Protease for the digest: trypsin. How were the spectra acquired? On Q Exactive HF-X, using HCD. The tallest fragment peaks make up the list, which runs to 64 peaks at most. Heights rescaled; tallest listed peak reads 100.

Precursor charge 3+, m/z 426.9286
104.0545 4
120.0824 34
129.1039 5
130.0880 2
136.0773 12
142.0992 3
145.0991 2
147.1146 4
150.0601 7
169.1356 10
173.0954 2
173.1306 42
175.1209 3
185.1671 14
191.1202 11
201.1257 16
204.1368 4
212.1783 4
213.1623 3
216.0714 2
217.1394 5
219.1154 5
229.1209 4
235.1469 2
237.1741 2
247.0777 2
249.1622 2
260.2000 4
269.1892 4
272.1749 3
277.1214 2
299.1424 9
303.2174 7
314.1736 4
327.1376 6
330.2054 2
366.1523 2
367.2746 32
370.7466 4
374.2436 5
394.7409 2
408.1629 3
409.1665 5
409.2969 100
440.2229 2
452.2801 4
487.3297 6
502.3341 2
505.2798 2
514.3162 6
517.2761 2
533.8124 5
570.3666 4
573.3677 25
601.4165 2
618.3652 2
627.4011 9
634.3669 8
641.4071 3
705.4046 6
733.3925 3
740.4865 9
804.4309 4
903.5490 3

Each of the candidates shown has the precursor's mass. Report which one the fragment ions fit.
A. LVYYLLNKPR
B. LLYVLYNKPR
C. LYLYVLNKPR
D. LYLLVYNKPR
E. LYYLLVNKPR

Best fit: A
Number of matched b and y ions: 10 for A, 3 for B, 4 for C, 3 for D and 4 for E.

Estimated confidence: 0.99
Peak assignments: 136.0773 immonium Y; 175.1209 y(1); 185.1671 a(2); 213.1623 b(2); 272.1749 y(2); 370.7466 y(6)^2; 452.2801 y(7)^2; 514.3162 y(4); 533.8124 y(8)^2; 627.4011 y(5); 634.3669 b(5)-H2O; 740.4865 y(6); 903.5490 y(7)
Further peaks fit a co-eluting peptide: FAM(ox)IGLGK, charge 2, m/z 426.74; its peaks: 147.1146 y(1); 204.1368 y(2); 219.1154 b(2); 366.1523 b(3); 374.2436 y(4); 487.3297 y(5); 705.4046 y(7)